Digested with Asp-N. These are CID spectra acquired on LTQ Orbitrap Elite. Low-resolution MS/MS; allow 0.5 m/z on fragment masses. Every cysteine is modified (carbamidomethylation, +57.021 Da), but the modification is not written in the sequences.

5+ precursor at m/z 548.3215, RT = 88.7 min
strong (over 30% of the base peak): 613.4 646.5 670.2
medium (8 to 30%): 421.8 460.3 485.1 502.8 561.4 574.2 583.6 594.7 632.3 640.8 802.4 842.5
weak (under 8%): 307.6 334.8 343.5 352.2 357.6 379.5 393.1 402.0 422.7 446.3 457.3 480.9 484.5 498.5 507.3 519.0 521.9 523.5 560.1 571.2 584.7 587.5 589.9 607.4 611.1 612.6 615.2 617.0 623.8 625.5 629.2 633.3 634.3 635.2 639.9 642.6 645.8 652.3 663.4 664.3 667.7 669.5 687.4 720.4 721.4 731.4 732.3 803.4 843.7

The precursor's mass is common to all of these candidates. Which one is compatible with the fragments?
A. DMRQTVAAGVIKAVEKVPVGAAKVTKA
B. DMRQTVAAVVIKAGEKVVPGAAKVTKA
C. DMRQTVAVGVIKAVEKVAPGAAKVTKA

C fits best. b and y ions with a match: 12 for A, 15 for B and 18 for C.

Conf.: very strong, 99%
Matched peaks: y9^2 at 421.8; y17^3 at 561.4; y19^3 at 613.4; b5 at 632.3; b5 iso1 at 633.3; y20^3 at 646.5; y21^3 at 670.2; y15^2 at 720.4; b6 at 731.4; b6 iso1 at 732.3; b7 at 802.4; b7 iso1 at 803.4; y9 at 842.5